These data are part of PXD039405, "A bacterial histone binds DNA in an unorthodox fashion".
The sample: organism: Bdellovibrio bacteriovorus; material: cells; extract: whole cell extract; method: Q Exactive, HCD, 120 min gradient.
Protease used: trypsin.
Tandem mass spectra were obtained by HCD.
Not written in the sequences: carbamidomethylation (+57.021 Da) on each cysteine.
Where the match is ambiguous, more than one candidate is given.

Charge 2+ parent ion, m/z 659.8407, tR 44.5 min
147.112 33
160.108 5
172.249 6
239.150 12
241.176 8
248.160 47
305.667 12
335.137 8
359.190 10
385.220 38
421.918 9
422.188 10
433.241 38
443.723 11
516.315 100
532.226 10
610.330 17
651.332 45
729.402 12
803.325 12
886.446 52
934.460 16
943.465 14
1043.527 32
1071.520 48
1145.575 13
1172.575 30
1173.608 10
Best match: VREPQFEGQTK (99%)
Share of listed intensity explained: 69% | Bonds covered: 6 of 10 | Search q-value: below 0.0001 | Neutral mass: 1317.667 Da | Residues the ladder does not order: V1-E3, P4-Q5, F6-E7
Annotated peaks:
y1+ 147.112
b2-NH3+ 239.150
y2+ 248.160
b5++ 305.667
y3-NH3+ 359.190
b3+ 385.220
y4+ 433.241
b7++ 443.723
b5+ 610.330
prec-NH3++ 651.332
b7+ 886.446
y8+ 934.460
b8+ 943.465
a9+ 1043.527
b9+ 1071.520
b10+ 1172.575